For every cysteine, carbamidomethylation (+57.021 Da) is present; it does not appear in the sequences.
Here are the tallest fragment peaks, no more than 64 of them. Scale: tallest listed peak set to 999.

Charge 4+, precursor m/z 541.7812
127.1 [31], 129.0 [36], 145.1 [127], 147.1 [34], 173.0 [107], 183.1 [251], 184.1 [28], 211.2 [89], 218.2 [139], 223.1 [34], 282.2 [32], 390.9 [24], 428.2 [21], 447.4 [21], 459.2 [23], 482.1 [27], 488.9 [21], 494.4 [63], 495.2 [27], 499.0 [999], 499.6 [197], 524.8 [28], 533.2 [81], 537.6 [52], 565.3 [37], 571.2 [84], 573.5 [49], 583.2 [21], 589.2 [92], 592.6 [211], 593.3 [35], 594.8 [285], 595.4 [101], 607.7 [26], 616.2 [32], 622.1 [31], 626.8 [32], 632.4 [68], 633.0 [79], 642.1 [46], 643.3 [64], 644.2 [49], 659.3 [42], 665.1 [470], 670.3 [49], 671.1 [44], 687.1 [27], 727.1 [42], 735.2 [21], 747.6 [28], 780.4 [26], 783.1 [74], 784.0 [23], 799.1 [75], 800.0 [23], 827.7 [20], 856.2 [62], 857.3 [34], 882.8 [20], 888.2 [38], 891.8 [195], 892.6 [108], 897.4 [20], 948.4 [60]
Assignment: ATPIANGSLGHDIHHPRGDAK
P(correct): 99%
Mods: none
Chemical formula: C92H146N32O29
Calculated monoisotopic mass: 2163.0933 Da
Error: +1.1 ppm
Share of listed intensity explained: 37%
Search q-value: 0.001
Peptide ends: one end was not made by the enzyme
Order not shown by the fragments: A1-T2, P3-I4, G7-L9, G10-H11, D12-H14, P16-R17, G18-D19
Identified fragments:
a(2) 145.1
y(1) 147.1
b(2) 173.0
y(2) 218.2
y(15)+++ 533.2
y(16)+++ 571.2
y(10)++ 573.5
b(17)+++ 592.6
y(17)+++ 594.8
y(6) 643.3
y(19)+++ 665.1
y(12)++ 670.3
y(7) 780.4
y(15)++ 799.1
y(17)++ 891.8

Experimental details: Protease used: trypsin. The mass spectrometer used was Orbitrap Fusion, with HCD as the fragmentation method. Low-resolution MS/MS; allow 0.5 m/z on fragment masses.